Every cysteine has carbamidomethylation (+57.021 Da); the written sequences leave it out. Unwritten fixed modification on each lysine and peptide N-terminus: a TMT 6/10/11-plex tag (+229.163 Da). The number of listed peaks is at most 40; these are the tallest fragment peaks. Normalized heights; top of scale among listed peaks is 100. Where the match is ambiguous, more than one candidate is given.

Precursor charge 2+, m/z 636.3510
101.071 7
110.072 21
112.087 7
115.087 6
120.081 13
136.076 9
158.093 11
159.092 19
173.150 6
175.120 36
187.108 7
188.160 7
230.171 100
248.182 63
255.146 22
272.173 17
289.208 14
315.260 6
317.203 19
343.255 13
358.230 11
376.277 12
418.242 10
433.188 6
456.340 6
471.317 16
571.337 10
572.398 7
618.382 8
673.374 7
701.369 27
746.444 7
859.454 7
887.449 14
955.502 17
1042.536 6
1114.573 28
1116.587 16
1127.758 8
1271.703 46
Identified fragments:
y1 +R: 175.120
y2 +P: 272.173
y4 +WL: 571.337
y8: 955.502
b1 +S: 317.203
b5: 701.369
b6 +W: 887.449
y1-NH3: 158.093
y2-NH3: 255.146
a1: 289.208
a5: 673.374
a6: 859.454
precursor: 1271.703
imm. R-NH3: 112.087
imm. W: 159.092
tag ion: 230.171
Proposed sequence: SPTGEWLPR
Est. probability: 99%
Chemical formula: C55[13C]4H91N14[15N]O16
Theoretical neutral mass: 1270.6873 Da
Precursor error: +0.1 ppm
Bonds covered: 5 of 8
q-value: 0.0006
From protein: Pulmonary surfactant-associated protein B (SFTPB, P07988)
Protein's organism: Homo sapiens

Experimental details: Taxon: Homo sapiens. Sample conditions: strain: iPSC line with NKX2-1 GFP and SFTPC tdTomato reporters; material: iPSC-derived alveolar epithelial type 2 cells; genotype: doxycycline-inducible KRAS G12D in AAVS1; extract: whole proteome; tmt mix: doxycycline vs vehicle. Digested with trypsin. The measurements were made on Q Exactive HF-X. Fragment m/z values are singly charged equivalents where a charge could be assigned, and as recorded otherwise.